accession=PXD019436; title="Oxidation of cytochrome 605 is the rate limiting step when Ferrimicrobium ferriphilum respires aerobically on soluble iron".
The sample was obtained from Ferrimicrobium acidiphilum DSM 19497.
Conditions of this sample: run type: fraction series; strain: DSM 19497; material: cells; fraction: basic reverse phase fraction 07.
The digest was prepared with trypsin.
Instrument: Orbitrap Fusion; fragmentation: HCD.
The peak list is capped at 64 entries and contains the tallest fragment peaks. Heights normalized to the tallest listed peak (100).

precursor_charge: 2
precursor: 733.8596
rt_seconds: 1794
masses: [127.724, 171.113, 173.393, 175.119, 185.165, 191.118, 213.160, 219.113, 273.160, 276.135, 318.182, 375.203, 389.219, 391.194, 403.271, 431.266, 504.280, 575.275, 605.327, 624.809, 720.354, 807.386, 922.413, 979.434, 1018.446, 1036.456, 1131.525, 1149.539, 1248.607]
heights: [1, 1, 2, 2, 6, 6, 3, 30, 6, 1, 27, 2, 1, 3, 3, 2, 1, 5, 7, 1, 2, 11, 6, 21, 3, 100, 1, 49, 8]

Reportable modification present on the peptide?
No modifications to list.

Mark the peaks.
- 175.119: y1
- 391.194: y3
- 504.280: y4
- 605.327: y5
- 720.354: y6
- 807.386: y7
- 922.413: y8
- 979.434: y9
- 1036.456: y10
- 1149.539: y11
- 575.275: y11^2
- 1248.607: y12
- 624.809: y12^2
- 219.113: b2
- 318.182: b3
- 431.266: b4
- 1018.446: y10-18
- 1131.525: y11-18
- 191.118: a2
- 403.271: a4
- 171.113: int AV
- 185.165: int VI-28
- 213.160: int VI

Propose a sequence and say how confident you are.
FAVIGGDSDTISER
Match probability: 99%
Next best: none found

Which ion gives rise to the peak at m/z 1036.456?
What appears at m/z 1036.456 is y10, namely the last 10 residues (GGDSDTISER), charge 1+.